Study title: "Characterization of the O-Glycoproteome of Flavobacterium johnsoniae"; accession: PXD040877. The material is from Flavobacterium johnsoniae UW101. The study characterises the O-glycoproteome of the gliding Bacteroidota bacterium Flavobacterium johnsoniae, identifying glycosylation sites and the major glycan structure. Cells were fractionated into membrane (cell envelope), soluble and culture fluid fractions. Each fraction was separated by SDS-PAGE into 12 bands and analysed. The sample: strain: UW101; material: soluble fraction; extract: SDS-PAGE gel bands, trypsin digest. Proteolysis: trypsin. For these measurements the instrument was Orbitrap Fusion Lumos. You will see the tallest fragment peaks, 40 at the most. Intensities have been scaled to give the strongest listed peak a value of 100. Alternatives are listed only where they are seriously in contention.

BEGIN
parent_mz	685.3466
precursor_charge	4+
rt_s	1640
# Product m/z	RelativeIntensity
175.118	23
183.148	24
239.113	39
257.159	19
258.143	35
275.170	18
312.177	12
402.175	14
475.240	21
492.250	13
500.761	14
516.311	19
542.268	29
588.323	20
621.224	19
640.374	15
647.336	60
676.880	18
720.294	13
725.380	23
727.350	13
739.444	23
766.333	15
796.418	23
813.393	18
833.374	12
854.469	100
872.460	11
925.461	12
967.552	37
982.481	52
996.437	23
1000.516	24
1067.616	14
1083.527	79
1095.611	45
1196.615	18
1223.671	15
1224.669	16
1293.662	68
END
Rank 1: THYKATVAQIATC[+57.0215]PITGEAHLYHR, 99%
Modifications: carbamidomethylation on C13 | Chemical formula: C121H188N36O35S | Theoretical neutral mass: 2737.3759 Da | Precursor mass error: -6.8 ppm | Explained intensity: 55% | Bonds covered: 17 of 23 | Organism: Flavobacterium johnsoniae | Residues the ladder does not order: T1-H2, K4-A8, A11-T12
Ion assignments: y1 at 175.118; y2 at 312.177; y3 at 475.240; y4 at 588.323; y5 at 725.380; y6 at 796.418; y7 at 925.461; y8 at 982.481; y9 at 1083.527; y9++ at 542.268; y10 at 1196.615; y11 at 1293.662; y11++ at 647.336; y12++ at 727.350; y14++ at 813.393; b2 at 239.113; b3 at 402.175; b8 at 872.460; b9 at 1000.516; b9++ at 500.761; b9-NH3++ at 492.250